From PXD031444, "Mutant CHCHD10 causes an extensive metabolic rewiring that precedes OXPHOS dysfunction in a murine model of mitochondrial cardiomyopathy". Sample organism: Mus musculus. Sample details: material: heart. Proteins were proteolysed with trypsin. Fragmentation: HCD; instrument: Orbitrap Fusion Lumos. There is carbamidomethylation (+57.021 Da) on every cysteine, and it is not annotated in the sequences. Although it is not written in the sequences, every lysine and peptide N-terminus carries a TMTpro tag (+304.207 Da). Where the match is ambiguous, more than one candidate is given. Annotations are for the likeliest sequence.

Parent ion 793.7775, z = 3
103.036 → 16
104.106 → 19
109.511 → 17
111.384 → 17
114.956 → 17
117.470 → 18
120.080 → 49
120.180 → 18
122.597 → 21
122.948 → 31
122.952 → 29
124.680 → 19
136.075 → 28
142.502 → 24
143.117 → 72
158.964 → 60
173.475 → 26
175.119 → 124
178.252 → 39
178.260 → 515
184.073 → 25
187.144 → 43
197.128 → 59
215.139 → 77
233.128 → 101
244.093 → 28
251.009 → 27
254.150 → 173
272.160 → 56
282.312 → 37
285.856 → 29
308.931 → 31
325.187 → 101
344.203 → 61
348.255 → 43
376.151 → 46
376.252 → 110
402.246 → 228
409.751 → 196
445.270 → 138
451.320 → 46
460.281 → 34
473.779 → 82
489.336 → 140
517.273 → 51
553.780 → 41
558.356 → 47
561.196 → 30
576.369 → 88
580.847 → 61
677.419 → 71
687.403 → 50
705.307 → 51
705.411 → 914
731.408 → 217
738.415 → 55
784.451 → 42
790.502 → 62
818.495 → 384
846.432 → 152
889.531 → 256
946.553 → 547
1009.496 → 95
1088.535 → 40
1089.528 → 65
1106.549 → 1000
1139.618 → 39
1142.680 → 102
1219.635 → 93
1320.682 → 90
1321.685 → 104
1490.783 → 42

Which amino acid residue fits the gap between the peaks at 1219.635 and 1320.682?
The gap equals 101.047 and corresponds to threonine (T), which has a residue mass of 101.048.

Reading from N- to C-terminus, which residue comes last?
That is arginine (R).

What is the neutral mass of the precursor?
Mass (neutral) 2378.311 Da, computed as (m/z − 1.00728) × 3.

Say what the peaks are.
1106.549 [y9+] | 705.411 [b4+] | 946.553 [b7+] | 818.495 [b5+] | 889.531 [b6+] | 402.246 [y3+] | 731.408 [y6+] | 254.150 [int(GIT-H2O)] | 846.432 [y7+] | 489.336 [b2+] | 175.119 [y1+] | 376.252 [b1+] | 1321.685 [y11+ 13C] | 1142.680 [b9-H2O+] | 1009.496 [y8+] | 1219.635 [y10+] | 1320.682 [y11+] | 576.369 [b3+] | 215.139 [int(IT)] | 677.419 [a4+] | 1089.528 [y9-NH3+] | 790.502 [a5+] | 197.128 [int(IT-H2O)] | 272.160 [int(GIT)] | 705.307 [int(PYDTLD)] | 517.273 [y4+] | 687.403 [b4-H2O+] | 558.356 [b3-H2O+] | 376.151 [int(PYD)] | 348.255 [a1+] | 187.144 [int(IT-CO)] | 1490.783 [y13+] | 553.780 [y9++] | 1088.535 [y9-H2O+] | 244.093 [int(DQ)] | 136.075 [imm Y]

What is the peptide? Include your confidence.
ALSEIAGITLPYDTLDQVR
Posterior probability: 99%
Next best: none close